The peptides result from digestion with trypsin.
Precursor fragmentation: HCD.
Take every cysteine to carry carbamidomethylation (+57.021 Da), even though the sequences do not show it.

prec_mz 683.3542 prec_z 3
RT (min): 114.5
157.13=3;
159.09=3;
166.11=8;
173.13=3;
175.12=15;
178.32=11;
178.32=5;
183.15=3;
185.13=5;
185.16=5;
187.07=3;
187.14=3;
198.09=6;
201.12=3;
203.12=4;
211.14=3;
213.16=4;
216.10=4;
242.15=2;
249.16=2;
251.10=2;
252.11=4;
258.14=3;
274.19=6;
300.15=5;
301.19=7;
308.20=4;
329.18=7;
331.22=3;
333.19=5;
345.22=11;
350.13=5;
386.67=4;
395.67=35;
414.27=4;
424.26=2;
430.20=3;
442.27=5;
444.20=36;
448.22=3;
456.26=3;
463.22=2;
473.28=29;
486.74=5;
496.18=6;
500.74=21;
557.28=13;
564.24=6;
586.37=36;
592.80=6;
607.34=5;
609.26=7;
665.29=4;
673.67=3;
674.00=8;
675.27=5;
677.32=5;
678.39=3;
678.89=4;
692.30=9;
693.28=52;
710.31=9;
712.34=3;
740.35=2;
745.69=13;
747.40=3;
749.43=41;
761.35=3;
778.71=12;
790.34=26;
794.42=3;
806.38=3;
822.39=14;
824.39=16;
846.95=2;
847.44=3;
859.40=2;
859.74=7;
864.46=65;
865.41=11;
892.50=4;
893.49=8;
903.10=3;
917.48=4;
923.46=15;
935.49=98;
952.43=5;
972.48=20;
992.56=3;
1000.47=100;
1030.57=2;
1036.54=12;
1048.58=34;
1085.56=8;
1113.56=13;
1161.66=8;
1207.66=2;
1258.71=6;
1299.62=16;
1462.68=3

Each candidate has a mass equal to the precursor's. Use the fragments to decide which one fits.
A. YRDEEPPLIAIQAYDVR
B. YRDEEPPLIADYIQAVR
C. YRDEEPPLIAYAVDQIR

Select B (YRDEEPPLIADYIQAVR). How many b and y ions does each candidate match? 18 for A, 24 for B and 17 for C.

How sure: 99%
Identified fragments: 1000.47 (b_8), 935.49 (y_8), 864.46 (y_7), 693.28 (b_5), 749.43 (y_6), 444.20 (b_7++), 586.37 (y_5), 395.67 (b_6++), 1048.58 (y_9), 473.28 (y_4), 790.34 (b_6), 500.74 (b_8++), 972.48 (a_8), 1299.62 (b_11), 175.12 (y_1), 557.28 (b_9++), 1113.56 (b_9), 345.22 (y_3), 1161.66 (y_10), 1085.56 (a_9), 564.24 (b_4), 274.19 (y_2), 592.80 (b_10++), 1258.71 (y_11), 350.13 (internal ADY), 185.13 (internal IA), 300.15 (internal IAD), 675.27 (b_5-H2O), 607.34 (internal PPLIAD), 678.89 (y_12++ isotope), 386.67 (b_6-H2O++), 665.29 (a_5), 917.48 (y_8-H2O), 308.20 (internal PPL), 456.26 (y_4-NH3), 678.39 (y_12++), 187.07 (internal AD), 211.14 (internal PL), 1462.68 (b_12), 157.13 (internal IA-CO), 183.15 (internal PL-CO), 463.22 (internal IADY), 1030.57 (y_9-H2O), 242.15 (internal IQ)
Looks chimeric with: ASGLLVFTQDWK (2+), giving 216.10 (b_3), 329.18 (b_4), 333.19 (y_2), 442.27 (b_5), 448.22 (y_3), 677.32 (y_5), 824.39 (y_6), 923.46 (y_7), 1036.54 (y_8)